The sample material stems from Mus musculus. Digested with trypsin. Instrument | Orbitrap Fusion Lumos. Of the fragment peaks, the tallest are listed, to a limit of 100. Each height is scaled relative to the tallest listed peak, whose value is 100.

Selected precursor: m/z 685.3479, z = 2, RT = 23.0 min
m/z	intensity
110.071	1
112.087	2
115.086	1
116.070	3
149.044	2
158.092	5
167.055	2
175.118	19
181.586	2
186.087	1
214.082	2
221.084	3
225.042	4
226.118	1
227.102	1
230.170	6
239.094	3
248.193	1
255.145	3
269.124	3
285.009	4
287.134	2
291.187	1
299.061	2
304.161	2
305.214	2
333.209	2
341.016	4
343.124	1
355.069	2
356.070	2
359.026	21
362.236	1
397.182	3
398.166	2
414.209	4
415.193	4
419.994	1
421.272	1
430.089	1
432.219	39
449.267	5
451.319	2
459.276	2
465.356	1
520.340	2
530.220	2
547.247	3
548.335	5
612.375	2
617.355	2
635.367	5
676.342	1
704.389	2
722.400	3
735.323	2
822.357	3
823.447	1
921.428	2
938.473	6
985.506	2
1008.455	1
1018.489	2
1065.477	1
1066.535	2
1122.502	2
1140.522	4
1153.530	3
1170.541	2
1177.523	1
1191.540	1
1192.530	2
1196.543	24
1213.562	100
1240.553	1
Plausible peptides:
1. (+304.21)-GSVSSTDQER (99%)
Mods: a TMTpro tag on the N-terminus
Molecular formula: C48[13C]7H93N15[15N]2O23
Mass error: +0.5 ppm
Explained intensity: 35%
Backbone bonds with an ion: 9 of 9
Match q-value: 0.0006
Protein match: Probable E3 ubiquitin-protein ligase IRF2BPL (Irf2bpl, Q8K3X4)
Protein positions: 312-321
Organism: Mus musculus
Precursor neutral mass: 1368.681 Da
Specificity: one end was not made by the enzyme
Residues the ladder does not order: none
Assigned peaks:
| m/z | ion |
|---|---|
| 432.219 | y3 |
| 175.118 | y1 |
| 938.473 | b7 |
| 635.367 | b4 |
| 449.267 | b2 |
| 548.335 | b3 |
| 158.092 | y1-NH3 |
| 414.209 | y3-H2O |
| 415.193 | y3-NH3 |
| 547.247 | y4 |
| 722.400 | b5 |
| 822.357 | y7 |
| 921.428 | y8 |
| 305.214 | intact tag |
| 112.087 | Imm-R-NH3 |
| 520.340 | a3 |
| 530.220 | y4-NH3 |
| 735.323 | y6 |
| 704.389 | b5-H2O |
| 304.161 | y2 |
| 617.355 | b4-H2O |
| 287.134 | y2-NH3 |
| 1066.535 | b8 |
| 362.236 | b1 |
| 823.447 | b6 |
| 421.272 | a2 |
| 1008.455 | y9 |
| 676.342 | precursor-H2O++ |